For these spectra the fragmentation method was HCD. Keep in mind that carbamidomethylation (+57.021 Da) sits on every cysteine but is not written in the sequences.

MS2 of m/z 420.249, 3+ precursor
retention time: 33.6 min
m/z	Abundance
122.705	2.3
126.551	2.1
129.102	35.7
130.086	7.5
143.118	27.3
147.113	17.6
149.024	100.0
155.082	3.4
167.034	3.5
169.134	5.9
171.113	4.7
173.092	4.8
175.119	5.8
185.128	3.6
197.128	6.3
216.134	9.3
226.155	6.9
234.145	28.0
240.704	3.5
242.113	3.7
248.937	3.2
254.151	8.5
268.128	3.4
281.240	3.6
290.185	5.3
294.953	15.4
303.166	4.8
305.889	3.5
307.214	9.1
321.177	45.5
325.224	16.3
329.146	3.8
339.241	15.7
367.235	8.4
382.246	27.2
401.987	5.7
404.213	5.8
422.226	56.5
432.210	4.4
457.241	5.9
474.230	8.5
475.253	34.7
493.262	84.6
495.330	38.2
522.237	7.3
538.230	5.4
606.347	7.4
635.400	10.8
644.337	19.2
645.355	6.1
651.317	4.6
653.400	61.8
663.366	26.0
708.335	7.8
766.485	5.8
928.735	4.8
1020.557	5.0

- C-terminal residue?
  Lysine [K].

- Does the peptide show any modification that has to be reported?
  None to report.

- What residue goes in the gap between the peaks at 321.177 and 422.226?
  The match is threonine (T): gap 101.049, residue mass 101.048.

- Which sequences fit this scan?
    KPVGLTGLATSSK (confident, 99%)

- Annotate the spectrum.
  129.10 y_1-H2O
130.09 y_1-NH3
143.12 internal-GL-CO
147.11 y_1
155.08 internal-AT-H2O
169.13 internal-PV-CO
171.11 internal-GL
173.09 internal-AT
185.13 internal-LA
197.13 internal-PV
216.13 y_2-H2O
226.16 b_2
234.15 y_2
254.15 internal-PVG
303.17 y_3-H2O
307.21 b_3-H2O
321.18 y_3
325.22 b_3
367.24 internal-PVGL
382.25 b_4
404.21 y_4-H2O
422.23 y_4
475.25 y_5-H2O
493.26 y_5
495.33 b_5
606.35 y_6
645.36 y_7-H2O
653.40 b_7
663.37 y_7
766.49 b_8

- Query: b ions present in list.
  b2, b3, b4, b5, b7 and b8.

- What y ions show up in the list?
  y1, y2, y3, y4, y5, y6 and y7.

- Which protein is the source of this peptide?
  Integrator complex subunit 12 (INTS12, Q96CB8), residues 329 to 341.

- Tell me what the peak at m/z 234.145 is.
  The ion observed at m/z 234.145 is y_2. It represents the last 2 residues (SK), charge 1+.